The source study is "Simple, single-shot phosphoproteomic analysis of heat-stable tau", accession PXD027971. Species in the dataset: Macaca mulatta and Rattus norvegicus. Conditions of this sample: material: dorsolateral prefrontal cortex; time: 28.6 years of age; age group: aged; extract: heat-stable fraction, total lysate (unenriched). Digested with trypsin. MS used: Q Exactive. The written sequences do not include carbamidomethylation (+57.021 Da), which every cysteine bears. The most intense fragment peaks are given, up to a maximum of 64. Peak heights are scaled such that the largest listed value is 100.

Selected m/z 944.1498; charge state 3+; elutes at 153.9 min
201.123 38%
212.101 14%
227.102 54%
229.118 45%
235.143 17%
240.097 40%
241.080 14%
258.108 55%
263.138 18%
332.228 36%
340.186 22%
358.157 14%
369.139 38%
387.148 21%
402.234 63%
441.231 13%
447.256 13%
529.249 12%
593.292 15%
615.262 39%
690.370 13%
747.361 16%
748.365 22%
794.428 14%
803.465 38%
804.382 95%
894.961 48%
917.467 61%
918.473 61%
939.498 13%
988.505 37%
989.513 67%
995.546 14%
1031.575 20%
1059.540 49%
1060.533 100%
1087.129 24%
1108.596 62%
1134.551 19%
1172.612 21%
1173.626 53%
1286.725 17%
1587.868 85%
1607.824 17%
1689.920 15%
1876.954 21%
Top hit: VEEQEPELTSTPNFVVEVIKN[+0.9840]DGKK (0.85)
Precursor mass error: -0.3 ppm
Matched intensity: 37%
Bonds covered: 10 of 24
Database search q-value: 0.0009
Order taken from the database: V1-E2, Q4-E5, P6-E7, L8-T11, P12-V16, E17-V18, K20-N21, G23-K25
Assignments: 201.123: a2; 229.118: b2; 332.228: y3; 340.186: internal-PEL; 358.157: b3; 369.139: internal-EEQ-H2O; 387.148: internal-EEQ; 402.234: y7²⁺; 441.231: internal-PELT; 447.256: y4; 615.262: b5; 690.370: y6; 794.428: y14²⁺; 803.465: y7; 995.546: y18²⁺; 1031.575: y9; 1108.596: y20²⁺; 1587.868: y14